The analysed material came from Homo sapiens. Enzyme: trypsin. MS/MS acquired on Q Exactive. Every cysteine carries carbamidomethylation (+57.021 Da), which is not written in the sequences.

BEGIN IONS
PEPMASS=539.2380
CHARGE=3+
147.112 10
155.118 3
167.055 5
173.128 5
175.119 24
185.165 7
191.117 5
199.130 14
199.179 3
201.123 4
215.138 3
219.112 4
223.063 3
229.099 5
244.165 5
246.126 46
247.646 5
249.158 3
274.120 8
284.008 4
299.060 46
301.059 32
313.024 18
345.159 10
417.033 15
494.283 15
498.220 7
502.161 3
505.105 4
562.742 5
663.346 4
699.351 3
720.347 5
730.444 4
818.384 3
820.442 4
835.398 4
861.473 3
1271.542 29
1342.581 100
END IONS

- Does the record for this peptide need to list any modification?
  Yes, list deamidation on N9.

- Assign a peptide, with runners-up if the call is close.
  CLAFECPEN[Deamidated]YRR (0.99)

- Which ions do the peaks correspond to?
  175.119: y(1)
191.117: int AF-CO
219.112: int AF
246.126: a(2)
247.646: y(3) 2+
274.120: b(2)
345.159: b(3)
494.283: y(3)
498.220: y(7) 2+
502.161: int CPEN[Deamidated]
562.742: y(8) 2+
720.347: y(5)-H2O
818.384: y(6)-NH3
835.398: y(6)
1271.542: y(9)
1342.581: y(10)

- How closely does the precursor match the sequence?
  The theoretical value, m/z 539.2379, yields a relative error of +0.2 ppm.

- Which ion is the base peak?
  The ion at m/z 1342.581 is y(10), corresponding to the last 10 residues (AFECPENYRR), charge 1+.